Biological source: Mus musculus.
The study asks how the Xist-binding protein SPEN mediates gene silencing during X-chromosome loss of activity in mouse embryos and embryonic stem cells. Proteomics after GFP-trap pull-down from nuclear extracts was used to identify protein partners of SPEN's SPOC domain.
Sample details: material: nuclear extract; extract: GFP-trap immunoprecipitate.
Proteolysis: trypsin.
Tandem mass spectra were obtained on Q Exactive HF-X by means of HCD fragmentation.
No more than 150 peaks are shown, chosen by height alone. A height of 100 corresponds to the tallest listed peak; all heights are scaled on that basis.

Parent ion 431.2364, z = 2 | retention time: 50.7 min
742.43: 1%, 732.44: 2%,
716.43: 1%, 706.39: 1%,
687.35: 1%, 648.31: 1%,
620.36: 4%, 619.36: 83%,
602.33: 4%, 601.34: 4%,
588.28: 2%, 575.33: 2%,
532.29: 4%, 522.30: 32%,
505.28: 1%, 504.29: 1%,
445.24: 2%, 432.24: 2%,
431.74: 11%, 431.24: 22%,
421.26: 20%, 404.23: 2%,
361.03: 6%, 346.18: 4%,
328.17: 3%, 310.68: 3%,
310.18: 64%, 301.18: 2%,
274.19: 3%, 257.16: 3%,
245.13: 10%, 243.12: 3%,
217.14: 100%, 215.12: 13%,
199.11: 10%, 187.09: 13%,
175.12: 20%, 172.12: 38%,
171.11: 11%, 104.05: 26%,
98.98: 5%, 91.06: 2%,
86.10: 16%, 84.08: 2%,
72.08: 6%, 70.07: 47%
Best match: no reliable match